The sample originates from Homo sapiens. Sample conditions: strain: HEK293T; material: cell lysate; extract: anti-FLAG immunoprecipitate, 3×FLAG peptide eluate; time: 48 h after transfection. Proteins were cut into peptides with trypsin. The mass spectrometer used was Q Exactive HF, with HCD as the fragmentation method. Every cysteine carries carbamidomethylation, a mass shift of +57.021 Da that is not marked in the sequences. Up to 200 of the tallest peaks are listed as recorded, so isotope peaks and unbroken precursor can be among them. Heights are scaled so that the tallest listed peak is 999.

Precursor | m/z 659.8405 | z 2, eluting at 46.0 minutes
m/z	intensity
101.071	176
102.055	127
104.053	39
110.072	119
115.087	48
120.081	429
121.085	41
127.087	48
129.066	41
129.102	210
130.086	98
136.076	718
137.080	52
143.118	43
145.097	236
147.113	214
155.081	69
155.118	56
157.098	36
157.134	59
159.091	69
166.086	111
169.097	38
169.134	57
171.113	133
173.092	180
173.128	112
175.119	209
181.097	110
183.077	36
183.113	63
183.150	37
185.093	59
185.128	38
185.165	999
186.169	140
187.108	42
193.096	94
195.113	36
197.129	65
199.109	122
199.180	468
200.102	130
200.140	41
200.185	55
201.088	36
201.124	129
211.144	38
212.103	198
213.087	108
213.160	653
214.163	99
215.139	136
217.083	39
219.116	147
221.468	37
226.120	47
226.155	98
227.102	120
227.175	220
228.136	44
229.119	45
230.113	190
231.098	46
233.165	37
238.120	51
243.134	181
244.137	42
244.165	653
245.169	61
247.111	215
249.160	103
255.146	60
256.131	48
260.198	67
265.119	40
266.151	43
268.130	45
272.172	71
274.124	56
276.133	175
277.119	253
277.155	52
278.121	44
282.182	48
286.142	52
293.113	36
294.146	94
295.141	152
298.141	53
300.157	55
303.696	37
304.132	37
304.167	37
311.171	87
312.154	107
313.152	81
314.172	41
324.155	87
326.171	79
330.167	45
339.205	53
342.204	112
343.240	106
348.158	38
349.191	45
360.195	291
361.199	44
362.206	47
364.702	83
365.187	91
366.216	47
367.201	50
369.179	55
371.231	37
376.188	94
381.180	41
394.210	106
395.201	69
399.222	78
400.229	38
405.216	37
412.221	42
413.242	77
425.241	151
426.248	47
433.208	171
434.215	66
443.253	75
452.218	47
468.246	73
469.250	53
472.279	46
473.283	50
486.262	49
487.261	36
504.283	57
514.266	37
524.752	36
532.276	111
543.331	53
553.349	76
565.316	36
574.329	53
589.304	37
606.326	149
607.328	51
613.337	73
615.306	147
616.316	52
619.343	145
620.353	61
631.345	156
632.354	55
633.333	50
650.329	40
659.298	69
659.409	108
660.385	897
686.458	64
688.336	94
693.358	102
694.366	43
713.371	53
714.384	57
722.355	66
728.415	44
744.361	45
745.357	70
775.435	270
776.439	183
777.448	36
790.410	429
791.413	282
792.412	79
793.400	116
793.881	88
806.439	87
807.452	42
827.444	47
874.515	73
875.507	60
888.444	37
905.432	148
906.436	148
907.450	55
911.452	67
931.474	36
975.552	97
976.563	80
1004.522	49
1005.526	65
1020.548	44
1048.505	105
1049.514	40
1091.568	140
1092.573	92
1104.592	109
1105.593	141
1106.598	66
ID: M[+15.9949]VIITGPPEAQF
Probability correct: 85%
Runners-up: none found
Modifications: oxidation on M1
Chemical formula: C60H95N13O18S
Measured neutral mass: 1317.666 Da
What each peak is: immonium Q at 101.071; immonium E at 102.055; immonium M at 104.053; immonium F at 120.081; immonium F isotope at 121.085; y1 at 166.086; b2-CH4SO at 183.113; a2 at 219.116; b2 at 247.111; y2-H2O at 276.133; y2-NH3 at 277.119; y2-NH3 isotope at 278.121; y2 at 294.146; y3-NH3 at 348.158; b3 at 360.195; b3 isotope at 361.199; y3 at 365.187; b4 at 473.283; b5 at 574.329; b6-H2O at 613.337; b6 at 631.345; b6 isotope at 632.354; y6 at 688.336; b7 at 728.415; y7 at 745.357